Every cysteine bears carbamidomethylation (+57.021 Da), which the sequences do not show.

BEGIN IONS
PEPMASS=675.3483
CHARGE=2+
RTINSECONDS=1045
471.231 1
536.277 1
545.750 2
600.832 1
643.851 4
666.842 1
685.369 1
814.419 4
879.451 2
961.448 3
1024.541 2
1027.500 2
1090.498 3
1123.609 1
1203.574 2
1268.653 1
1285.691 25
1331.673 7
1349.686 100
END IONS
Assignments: y4 536.277 | y7 879.451 | b4 471.231 | b6 685.369 | b7 814.419 | b8 961.448 | b9 1090.498 | b9^2 545.750 | b10 1203.574 | p-17^2 666.842 | p 1349.686
Candidate sequences:
#1 QRADTLEM[Oxidation]ELK, probability 90%
Monoisotopic mass: 1348.6657 Da; Share of listed intensity explained: 74%; Bonds covered: 6 of 10; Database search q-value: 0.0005; From protein: Mitotic spindle assembly checkpoint protein MAD1 (Mad1l1, Q9WTX8); Position in protein: 468-478; Protein's organism: Mus musculus; Measured neutral mass: 1348.682 Da

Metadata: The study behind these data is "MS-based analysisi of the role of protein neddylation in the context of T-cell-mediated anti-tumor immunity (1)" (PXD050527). The specimen is from Mus musculus. Sample details: extract: SDS-PAGE lane, in-gel tryptic digest. Protease for the digest: trypsin. Acquisition instrument: timsTOF Pro.